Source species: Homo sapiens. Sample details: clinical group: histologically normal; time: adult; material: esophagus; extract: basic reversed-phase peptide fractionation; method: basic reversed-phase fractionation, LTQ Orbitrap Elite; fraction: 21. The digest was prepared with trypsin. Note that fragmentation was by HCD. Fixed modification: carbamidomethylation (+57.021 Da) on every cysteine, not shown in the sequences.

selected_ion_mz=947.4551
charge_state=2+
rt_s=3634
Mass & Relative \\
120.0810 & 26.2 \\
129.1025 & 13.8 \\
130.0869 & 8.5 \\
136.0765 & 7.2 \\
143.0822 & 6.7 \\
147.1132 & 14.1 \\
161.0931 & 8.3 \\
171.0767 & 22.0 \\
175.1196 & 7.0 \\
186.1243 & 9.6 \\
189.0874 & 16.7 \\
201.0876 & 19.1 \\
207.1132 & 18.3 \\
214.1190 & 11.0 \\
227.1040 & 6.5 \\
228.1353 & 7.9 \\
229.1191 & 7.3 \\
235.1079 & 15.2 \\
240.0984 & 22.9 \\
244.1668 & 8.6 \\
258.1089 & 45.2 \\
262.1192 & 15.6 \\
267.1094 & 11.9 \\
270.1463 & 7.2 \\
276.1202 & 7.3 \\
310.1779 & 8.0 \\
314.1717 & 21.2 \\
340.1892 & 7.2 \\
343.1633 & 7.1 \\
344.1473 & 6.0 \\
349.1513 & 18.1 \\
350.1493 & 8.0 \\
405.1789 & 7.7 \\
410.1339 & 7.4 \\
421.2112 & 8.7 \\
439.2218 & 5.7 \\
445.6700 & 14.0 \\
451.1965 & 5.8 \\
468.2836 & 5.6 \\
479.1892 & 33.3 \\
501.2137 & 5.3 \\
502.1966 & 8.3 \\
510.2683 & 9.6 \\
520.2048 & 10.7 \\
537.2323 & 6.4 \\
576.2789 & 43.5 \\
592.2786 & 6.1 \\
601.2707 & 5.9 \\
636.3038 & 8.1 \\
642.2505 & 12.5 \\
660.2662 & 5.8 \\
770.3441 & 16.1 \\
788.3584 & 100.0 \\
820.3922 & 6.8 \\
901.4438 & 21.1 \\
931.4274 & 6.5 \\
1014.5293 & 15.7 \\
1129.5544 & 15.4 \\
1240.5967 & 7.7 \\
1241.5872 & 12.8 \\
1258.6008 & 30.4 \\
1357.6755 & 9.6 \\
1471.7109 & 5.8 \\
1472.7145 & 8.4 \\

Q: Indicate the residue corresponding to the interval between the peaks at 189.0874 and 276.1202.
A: For a gap of 87.0328, the match is serine (S), with residue mass 87.0320.

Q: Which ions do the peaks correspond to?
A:
- imm. F, 120.0810
- y1-H2O, 129.1025
- y1-NH3, 130.0869
- imm. Y, 136.0765
- y1, 147.1132
- a2, 161.0931
- b2-H2O, 171.0767
- NV-CO internal, 186.1243
- b2, 189.0874
- SF-CO internal, 207.1132
- NV internal, 214.1190
- VQ[+0.9840] internal, 229.1191
- SF internal, 235.1079
- b3-H2O, 258.1089
- FN internal, 262.1192
- HE internal, 267.1094
- b3, 276.1202
- y2, 310.1779
- NVQ[+0.9840] internal, 343.1633
- VQ[+0.9840]D internal, 344.1473
- SFN internal, 349.1513
- PDH internal, 350.1493
- b4-H2O, 405.1789
- y3-H2O, 421.2112
- y3, 439.2218
- PDHE internal, 479.1892
- b5-NH3, 520.2048
- b5, 537.2323
- y4, 576.2789
- b6, 636.3038
- PDHEY internal, 642.2505
- y6-H2O, 770.3441
- y6, 788.3584
- y7, 901.4438
- y8, 1014.5293
- y9, 1129.5544
- y10-H2O, 1240.5967
- y10, 1258.6008
- y11, 1357.6755
- y12, 1471.7109
- y12 iso1, 1472.7145

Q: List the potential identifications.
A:
  STSFNVQ[+0.9840]DLLPDHEYK (high, 90%)

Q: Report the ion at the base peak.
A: Identity of m/z 788.3584: y6 - the last 6 residues (PDHEYK), charge 1+.